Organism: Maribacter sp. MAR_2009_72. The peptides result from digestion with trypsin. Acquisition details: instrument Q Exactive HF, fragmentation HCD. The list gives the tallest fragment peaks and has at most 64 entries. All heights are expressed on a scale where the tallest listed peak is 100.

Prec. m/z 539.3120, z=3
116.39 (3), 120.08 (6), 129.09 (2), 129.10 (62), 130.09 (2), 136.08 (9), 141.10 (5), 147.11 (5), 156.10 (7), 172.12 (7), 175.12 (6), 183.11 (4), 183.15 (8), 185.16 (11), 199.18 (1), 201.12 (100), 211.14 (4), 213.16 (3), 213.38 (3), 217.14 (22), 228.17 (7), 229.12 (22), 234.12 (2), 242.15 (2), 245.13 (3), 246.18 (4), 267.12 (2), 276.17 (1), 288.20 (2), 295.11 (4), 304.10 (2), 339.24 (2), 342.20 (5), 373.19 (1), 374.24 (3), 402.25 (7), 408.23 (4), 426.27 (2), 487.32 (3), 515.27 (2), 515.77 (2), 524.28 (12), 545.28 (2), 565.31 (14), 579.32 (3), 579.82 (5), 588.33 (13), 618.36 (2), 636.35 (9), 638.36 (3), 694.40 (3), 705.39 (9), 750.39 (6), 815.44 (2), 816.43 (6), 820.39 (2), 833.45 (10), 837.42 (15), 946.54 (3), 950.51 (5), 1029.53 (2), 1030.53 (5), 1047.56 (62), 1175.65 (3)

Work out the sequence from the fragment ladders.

A neutral mass of 1614.914 Da follows from the precursor at m/z 539.3120 with charge 3+.

Reading from the C-terminal end, the y series starts at water plus a proton (19.018):
y1 175.12: +156.10 = R
y2 288.20: +113.08 = L/I
y3 402.25: +114.05 = N
y4 565.31: +163.06 = Y
y5 636.35: +71.04 = A
y6 750.39: +114.04 = N
y7 837.42: +87.03 = S
y8 950.51: +113.09 = L/I
y9 1047.56: +97.05 = P
y10 1175.65: +128.09 = K
Gap from the last y ion to MH+: 440.27 = a stretch that the mass alone does not identify

Series: b; read from: N-terminus; start: a proton (1.007):
b2 229.12: +228.11 = tentatively D + L/I, or E + V, or M + P, order unknown
b3 342.20: +113.08 = L/I

From b 342.20, y 1175.65 and the neutral mass: 99.08 = V

Partial sequence: {228.11}LVKPLSNAYNLR. Mass does not tell L from I, so L stands for either.

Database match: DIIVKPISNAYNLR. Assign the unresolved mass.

- DI: calculated 228.111, observed 228.11
Whole peptide: calculated 1614.909 Da, measured 1614.914.

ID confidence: almost certain
Fragment assignments: a2 at 201.12; y9 at 1047.56; b2 at 229.12; y7 at 837.42; y4 at 565.31; y10^2 at 588.33; y9^2 at 524.28; internal IV-28 at 185.16; Y immonium at 136.08; y5 at 636.35; internal PI-28 at 183.15; internal VK at 228.17; y3 at 402.25; y6 at 750.39; y1 at 175.12; y8 at 950.51; y9-17 at 1030.53; b3 at 342.20; y10-17^2 at 579.82; internal PI at 211.14; internal IV at 213.16; y10 at 1175.65; y12^2 at 694.40; y10-18^2 at 579.32; y2 at 288.20; y7-17 at 820.39; y9-17^2 at 515.77; y9-18^2 at 515.27; internal KPIS at 426.27; internal KPI at 339.24